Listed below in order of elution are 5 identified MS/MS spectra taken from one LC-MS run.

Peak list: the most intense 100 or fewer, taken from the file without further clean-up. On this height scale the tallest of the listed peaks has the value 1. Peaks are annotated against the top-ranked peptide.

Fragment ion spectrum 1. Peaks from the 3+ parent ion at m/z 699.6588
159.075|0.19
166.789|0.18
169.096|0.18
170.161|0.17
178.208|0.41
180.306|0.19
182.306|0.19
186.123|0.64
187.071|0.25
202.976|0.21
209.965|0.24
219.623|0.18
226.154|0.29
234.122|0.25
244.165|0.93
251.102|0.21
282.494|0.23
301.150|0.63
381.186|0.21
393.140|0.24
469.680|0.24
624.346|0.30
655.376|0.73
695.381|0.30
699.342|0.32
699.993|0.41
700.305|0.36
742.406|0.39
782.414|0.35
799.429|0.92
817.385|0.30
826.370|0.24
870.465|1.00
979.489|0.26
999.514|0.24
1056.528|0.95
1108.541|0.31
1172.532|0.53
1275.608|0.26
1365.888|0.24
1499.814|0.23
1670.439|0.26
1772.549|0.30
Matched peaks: 169.096 (b2-NH3), 186.123 (b2), 226.154 (y2-H2O), 244.165 (y2), 301.150 (b3), 381.186 (internal HDK), 393.140 (internal DYN), 624.346 (y5), 695.381 (y6), 782.414 (y7), 817.385 (y14++), 826.370 (b7), 979.489 (y9-CH4SO), 1108.541 (y10-CH4SO), 1172.532 (y10)
Suggested sequence: GKDYNFTVENM[Oxidation]SAHDKPK (high)

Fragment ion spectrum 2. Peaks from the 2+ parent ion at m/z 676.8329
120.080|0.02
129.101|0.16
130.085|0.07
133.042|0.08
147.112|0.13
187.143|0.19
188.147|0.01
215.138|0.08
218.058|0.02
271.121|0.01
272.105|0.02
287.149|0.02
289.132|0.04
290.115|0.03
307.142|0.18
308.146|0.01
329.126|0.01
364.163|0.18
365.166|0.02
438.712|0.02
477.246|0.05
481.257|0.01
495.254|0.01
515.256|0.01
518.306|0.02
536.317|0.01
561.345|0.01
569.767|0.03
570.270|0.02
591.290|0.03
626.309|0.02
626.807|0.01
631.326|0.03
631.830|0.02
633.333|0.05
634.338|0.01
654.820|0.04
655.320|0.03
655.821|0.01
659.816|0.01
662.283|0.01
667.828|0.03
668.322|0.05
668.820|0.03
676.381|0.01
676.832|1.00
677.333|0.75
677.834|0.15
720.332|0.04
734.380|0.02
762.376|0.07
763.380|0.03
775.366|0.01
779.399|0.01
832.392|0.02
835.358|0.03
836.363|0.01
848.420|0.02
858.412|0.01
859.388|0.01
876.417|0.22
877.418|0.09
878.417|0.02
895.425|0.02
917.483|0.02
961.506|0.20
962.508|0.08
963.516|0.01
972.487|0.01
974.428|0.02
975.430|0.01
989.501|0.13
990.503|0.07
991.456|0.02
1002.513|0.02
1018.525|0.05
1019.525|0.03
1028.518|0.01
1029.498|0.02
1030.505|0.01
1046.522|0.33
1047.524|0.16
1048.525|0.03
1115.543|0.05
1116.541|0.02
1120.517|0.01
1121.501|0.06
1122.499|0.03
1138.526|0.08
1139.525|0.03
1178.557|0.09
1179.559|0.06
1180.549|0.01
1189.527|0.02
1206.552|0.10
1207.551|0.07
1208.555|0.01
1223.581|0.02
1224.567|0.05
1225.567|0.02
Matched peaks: 120.080 (immonium F), 129.101 (y1-H2O), 130.085 (y1-NH3), 133.042 (immonium C(cam)), 147.112 (y1), 187.143 (a2), 188.147 (a2 13C), 215.138 (b2), 218.058 (internal GC[Carbamidomethyl]), 289.132 (y2-H2O), 290.115 (y2-NH3), 307.142 (y2), 308.146 (y2 13C), 364.163 (y3), 365.166 (y3 13C), 438.712 (b7++), 477.246 (y4), 495.254 (b8++), 515.256 (b9-NH3++), 518.306 (b4), 569.767 (y9++), 570.270 (y9++ 13C), 591.290 (y5), 626.309 (y10++), 626.807 (y10++ 13C), 633.333 (b5), 634.338 (b5 13C), 667.828 (parent-H2O++), 668.322 (parent-NH3++), 668.820 (parent-NH3++ 13C), 676.832 (parent++), 677.333 (parent++ 13C), 677.834 (parent++ 13C2), 720.332 (y6), 734.380 (a6), 762.376 (b6), 763.380 (b6 13C), 835.358 (y7), 836.363 (y7 13C), 848.420 (a7), 858.412 (b7-H2O), 859.388 (b7-NH3), 876.417 (b7), 877.418 (b7 13C), 878.417 (b7 13C2), 961.506 (a8), 962.508 (a8 13C), 963.516 (a8 13C2), 974.428 (y8-NH3), 975.430 (y8-NH3 13C), 989.501 (b8), 990.503 (b8 13C), 991.456 (y8), 1018.525 (a9), 1019.525 (a9 13C), 1028.518 (b9-H2O), 1029.498 (b9-NH3), 1030.505 (b9-NH3 13C), 1046.522 (b9), 1047.524 (b9 13C), 1048.525 (b9 13C2), 1120.517 (y9-H2O), 1121.501 (y9-NH3), 1122.499 (y9-NH3 13C), 1138.526 (y9), 1139.525 (y9 13C), 1178.557 (a10), 1179.559 (a10 13C), 1189.527 (b10-NH3), 1206.552 (b10), 1207.551 (b10 13C), 1208.555 (b10 13C2)
Suggested sequence: TLFRDENLGC[Carbamidomethyl]K (high)

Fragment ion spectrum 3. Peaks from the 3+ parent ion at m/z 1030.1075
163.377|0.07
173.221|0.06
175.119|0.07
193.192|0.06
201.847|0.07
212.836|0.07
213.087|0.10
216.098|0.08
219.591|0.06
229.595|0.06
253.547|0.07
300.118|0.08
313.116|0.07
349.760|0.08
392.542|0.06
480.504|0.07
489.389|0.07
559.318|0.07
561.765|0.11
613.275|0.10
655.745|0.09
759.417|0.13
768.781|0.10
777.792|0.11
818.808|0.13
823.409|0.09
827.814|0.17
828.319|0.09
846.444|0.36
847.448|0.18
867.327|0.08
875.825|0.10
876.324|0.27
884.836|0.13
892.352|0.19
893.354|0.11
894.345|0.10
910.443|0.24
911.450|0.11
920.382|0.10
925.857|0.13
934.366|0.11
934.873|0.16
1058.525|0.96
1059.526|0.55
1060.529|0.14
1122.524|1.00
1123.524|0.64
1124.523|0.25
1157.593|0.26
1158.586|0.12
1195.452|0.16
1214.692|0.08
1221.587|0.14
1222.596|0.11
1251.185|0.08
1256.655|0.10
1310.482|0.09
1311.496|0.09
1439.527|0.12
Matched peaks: 175.119 (y1), 213.087 (internal PD), 216.098 (internal QS), 300.118 (internal PDS), 561.765 (y9++), 613.275 (y4), 655.745 (b12++), 759.417 (y6-CH4SO), 768.781 (b14-NH3++), 818.808 (b15-H2O++), 823.409 (y6), 827.814 (b15++), 828.319 (b15++ 13C), 846.444 (y7-CH4SO), 847.448 (y7-CH4SO 13C), 875.825 (b16-H2O++), 876.324 (b16-NH3++), 884.836 (b16++), 892.352 (b8), 893.354 (b8 13C), 910.443 (y7), 911.450 (y7 13C), 925.857 (b17-NH3++), 934.366 (b17++), 934.873 (b17++ 13C), 1058.525 (y9-CH4SO), 1059.526 (y9-CH4SO 13C), 1060.529 (y9-CH4SO 13C2), 1122.524 (y9), 1123.524 (y9 13C), 1124.523 (y9 13C2), 1157.593 (y10-CH4SO), 1195.452 (b11), 1221.587 (y10), 1222.596 (y10 13C), 1256.655 (y11-CH4SO), 1310.482 (b12), 1311.496 (b12 13C), 1439.527 (b13)
Suggested sequence: GSHSHEEQSTDDENTNVVPDSPLYM[Oxidation]QR (fairly high)

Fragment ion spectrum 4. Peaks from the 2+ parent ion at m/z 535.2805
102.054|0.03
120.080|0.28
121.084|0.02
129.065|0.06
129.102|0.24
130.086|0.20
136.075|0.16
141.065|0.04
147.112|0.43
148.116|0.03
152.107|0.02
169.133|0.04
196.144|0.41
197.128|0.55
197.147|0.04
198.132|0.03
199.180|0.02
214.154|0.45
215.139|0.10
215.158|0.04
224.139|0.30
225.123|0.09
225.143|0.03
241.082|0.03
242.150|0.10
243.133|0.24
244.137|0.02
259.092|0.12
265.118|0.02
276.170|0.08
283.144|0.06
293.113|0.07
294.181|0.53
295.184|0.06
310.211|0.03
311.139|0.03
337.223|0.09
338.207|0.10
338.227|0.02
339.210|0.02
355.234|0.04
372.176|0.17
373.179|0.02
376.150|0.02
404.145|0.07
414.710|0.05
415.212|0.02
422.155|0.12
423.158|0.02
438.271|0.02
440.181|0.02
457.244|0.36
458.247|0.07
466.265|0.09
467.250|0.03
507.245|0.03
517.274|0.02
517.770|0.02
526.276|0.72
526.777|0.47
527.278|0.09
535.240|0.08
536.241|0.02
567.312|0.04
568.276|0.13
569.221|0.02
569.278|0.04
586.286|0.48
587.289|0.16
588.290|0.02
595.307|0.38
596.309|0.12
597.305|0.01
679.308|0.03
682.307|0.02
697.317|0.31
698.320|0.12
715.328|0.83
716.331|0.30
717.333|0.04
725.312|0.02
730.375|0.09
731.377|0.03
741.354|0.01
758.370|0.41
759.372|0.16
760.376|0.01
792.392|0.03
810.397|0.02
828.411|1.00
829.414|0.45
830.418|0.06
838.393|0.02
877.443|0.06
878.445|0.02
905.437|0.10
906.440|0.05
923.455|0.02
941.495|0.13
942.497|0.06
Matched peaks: 102.054 (immonium E), 120.080 (immonium F), 121.084 (immonium F 13C), 129.102 (y1-H2O), 130.086 (y1-NH3), 136.075 (immonium Y), 147.112 (y1), 148.116 (y1 13C), 214.154 (a2), 215.139 (internal LE-CO), 215.158 (a2 13C), 224.139 (b2-H2O), 225.123 (b2-NH3), 225.143 (b2-H2O 13C), 241.082 (internal EE-H2O), 242.150 (b2), 243.133 (internal LE), 244.137 (internal LE 13C), 259.092 (internal EE), 265.118 (internal EY-CO), 276.170 (y2-H2O), 283.144 (internal YF-CO), 293.113 (internal EY), 294.181 (y2), 295.184 (y2 13C), 311.139 (internal YF), 337.223 (b3-H2O), 338.207 (b3-NH3), 338.227 (b3-H2O 13C), 339.210 (b3-NH3 13C), 355.234 (b3), 372.176 (internal LEE), 373.179 (internal LEE 13C), 404.145 (internal EEY-H2O), 414.710 (y6++), 415.212 (y6++ 13C), 422.155 (internal EEY), 423.158 (internal EEY 13C), 440.181 (internal EYF), 457.244 (y3), 458.247 (y3 13C), 466.265 (b4-H2O), 467.250 (b4-NH3), 526.276 (parent-H2O++), 526.777 (parent-H2O++ 13C), 527.278 (parent-H2O++ 13C2), 535.240 (internal LEEY), 536.241 (internal LEEY 13C), 568.276 (y4-H2O), 569.221 (internal EEYF), 569.278 (y4-H2O 13C), 586.286 (y4), 587.289 (y4 13C), 588.290 (y4 13C2), 595.307 (b5-H2O), 596.309 (b5-H2O 13C), 697.317 (y5-H2O), 698.320 (y5-H2O 13C), 715.328 (y5), 716.331 (y5 13C), 717.333 (y5 13C2), 758.370 (b6-H2O), 759.372 (b6-H2O 13C), 760.376 (b6-H2O 13C2), 810.397 (y6-H2O), 828.411 (y6), 829.414 (y6 13C), 830.418 (y6 13C2), 905.437 (b7-H2O), 906.440 (b7-H2O 13C), 923.455 (b7), 941.495 (y7), 942.497 (y7 13C)
Suggested sequence: QLLEEYFK (high)

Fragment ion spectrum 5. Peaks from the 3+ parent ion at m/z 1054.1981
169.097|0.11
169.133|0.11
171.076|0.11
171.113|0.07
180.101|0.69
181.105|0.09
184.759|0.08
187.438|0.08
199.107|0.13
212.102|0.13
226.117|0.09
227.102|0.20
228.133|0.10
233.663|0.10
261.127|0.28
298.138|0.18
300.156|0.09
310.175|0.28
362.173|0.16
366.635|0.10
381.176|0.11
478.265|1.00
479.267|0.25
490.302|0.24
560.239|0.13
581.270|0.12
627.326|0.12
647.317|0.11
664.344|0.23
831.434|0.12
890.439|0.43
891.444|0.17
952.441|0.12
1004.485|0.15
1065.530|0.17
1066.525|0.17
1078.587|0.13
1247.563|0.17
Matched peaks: 169.097 (internal PA), 171.113 (internal LG), 199.107 (internal PE-CO), 212.102 (internal NP), 227.102 (internal PE), 228.133 (internal VQ), 261.127 (b2), 310.175 (y2), 362.173 (b3), 478.265 (y4), 479.267 (y4 13C), 560.239 (b5-H2O), 581.270 (internal PEWPA), 647.317 (y5-NH3), 664.344 (y5), 890.439 (y7), 891.444 (y7 13C), 952.441 (y16++), 1004.485 (y8), 1065.530 (y18++), 1247.563 (y10)
Suggested sequence: IM[Oxidation]TSELLGLGLLDKADVQNENPEWPAYK (fairly high)

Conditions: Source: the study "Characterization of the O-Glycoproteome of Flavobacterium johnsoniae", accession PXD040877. Sample origin: Flavobacterium johnsoniae UW101. Recorded for this sample: strain: UW101; extract: SDS-PAGE gel bands, trypsin digest. Cleaved with trypsin. The measurements were made on Orbitrap Fusion Lumos.